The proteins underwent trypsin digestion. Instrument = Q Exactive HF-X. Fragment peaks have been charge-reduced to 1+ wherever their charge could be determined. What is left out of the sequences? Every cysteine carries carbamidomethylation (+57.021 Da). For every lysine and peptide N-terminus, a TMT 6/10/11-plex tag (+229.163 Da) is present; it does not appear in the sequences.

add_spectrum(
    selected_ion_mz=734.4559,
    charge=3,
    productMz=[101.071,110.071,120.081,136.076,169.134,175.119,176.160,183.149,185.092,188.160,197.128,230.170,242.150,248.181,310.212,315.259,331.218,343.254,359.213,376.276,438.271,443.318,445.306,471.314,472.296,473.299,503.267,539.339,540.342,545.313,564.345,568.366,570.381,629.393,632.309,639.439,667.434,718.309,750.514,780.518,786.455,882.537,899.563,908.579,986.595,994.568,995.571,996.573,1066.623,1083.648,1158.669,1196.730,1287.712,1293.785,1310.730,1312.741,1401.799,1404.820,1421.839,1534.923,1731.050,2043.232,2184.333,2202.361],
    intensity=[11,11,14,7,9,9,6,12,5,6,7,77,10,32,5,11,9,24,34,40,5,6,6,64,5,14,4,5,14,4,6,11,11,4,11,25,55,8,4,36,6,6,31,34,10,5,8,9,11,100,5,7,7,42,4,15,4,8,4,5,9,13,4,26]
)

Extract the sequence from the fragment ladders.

The neutral mass of the precursor (m/z 734.4559, 3+) is 2200.346 Da.

Here is the y series, read from the C-terminus and starting from water plus a proton (19.018):
y1 175.119: +156.101 = R
y ion 899.563: +724.444 = an unread stretch
y ion 986.595: +87.032 = S
y ion 1083.648: +97.053 = P
y ion 1196.730: +113.082 = L/I
y ion 1293.785: +97.055 = P
y ion 1421.839: +128.054 = Q
y ion 1534.923: +113.084 = L/I
y ion 1731.050: +196.127 = maybe P + V; order not shown
Difference between MH+ and the last y ion: 470.30 = maybe L/I + Q, after taking off the terminal +229.16; order not shown

Stepping through the b ions from the N-terminus, beginning from a proton (1.007):
b1 343.254: +342.247 = L/I with the terminal +229.16
b2 471.314: +128.060 = Q
b3 568.366: +97.052 = P
b4 667.434: +99.068 = V
b5 780.518: +113.084 = L/I
b6 908.579: +128.061 = Q

Result: LQPVLQPLPS[724.444 Da]R, incomplete where a mass is shown. I and L are not distinguished.

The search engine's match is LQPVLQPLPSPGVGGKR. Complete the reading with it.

PGVGGK(tmt) accounts for the 724.444 gap (calc. 724.443).
Peptide mass: 2200.346 Da (calculated).

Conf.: almost certain, 99%
Fragment ions: y9 at 1083.648, whole tag at 230.170, b2 at 471.314, b4 at 667.434, y11 at 1293.785, b5 at 780.518, b6 at 908.579, y7 at 899.563, a4 at 639.439, b1 at 343.254, imm(Q) at 101.071, b3 at 568.366, a1 at 315.259, y9-NH3 at 1066.623, y8 at 986.595, internal LQ at 242.150, internal PV-CO at 169.134, y1 at 175.119, y15 at 1731.050, y12-NH3 at 1404.820, internal PV at 197.128, y10 at 1196.730, a2 at 443.318, y7-NH3 at 882.537, internal PVL at 310.212, y13 at 1534.923, internal QPVL at 438.271, internal PS at 185.092, y4-NH3 at 629.393, y12 at 1421.839